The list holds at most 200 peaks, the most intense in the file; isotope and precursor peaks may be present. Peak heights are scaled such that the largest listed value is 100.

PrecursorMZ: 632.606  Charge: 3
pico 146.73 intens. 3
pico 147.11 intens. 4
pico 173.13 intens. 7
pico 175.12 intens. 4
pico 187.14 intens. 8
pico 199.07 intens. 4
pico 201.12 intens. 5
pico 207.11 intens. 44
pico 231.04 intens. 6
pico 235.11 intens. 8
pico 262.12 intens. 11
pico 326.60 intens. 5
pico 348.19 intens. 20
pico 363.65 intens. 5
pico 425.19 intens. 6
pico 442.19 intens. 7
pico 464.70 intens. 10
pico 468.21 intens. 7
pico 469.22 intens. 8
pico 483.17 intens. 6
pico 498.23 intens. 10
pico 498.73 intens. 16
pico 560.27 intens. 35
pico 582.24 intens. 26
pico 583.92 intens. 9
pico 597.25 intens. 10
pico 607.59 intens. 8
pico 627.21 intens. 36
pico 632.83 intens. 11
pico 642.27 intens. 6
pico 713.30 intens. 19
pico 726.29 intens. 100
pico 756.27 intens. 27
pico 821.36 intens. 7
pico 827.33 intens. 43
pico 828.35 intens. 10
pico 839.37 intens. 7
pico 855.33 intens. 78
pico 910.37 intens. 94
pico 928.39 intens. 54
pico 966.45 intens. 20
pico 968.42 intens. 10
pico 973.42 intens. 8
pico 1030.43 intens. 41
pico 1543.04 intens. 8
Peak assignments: {"147.11": "y1+", "348.19": "y3+", "756.27": "y4+", "855.33": "y5+", "968.42": "y6+", "262.12": "b2+", "642.27": "b6+", "713.30": "b7+", "827.33": "b8+", "928.39": "b9+", "464.70": "b9++", "910.37": "b9-H2O+"}
Match: FNAHGDANTIVC(gsh)NSK (90%)
Modifications: glutathionylation on C12
Calculated monoisotopic mass: 1894.7938 Da
Matched intensity: 43%
Bonds covered: 9 of 14
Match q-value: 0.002
Neutral mass: 1894.796 Da
Stretches of unproven order: F1-N2, A3-D6, N13-S14

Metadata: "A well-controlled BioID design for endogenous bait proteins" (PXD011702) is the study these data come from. Derived from Homo sapiens. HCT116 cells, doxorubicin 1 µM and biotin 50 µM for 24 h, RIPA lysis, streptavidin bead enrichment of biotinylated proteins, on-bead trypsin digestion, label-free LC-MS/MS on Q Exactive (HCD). Sample conditions: strain: HCT116; material: cells; treatment: doxorubicin and biotin; dose: doxorubicin 1 µM; biotin 50 µM; time: 24 h; medium: McCoy's 5A with dialyzed FBS; extract: streptavidin enrichment of biotinylated proteins. The sample was digested using trypsin. The measurements were made on Q Exactive. Processing: isotope clusters collapsed and converted to charge 1; other peaks left as measured.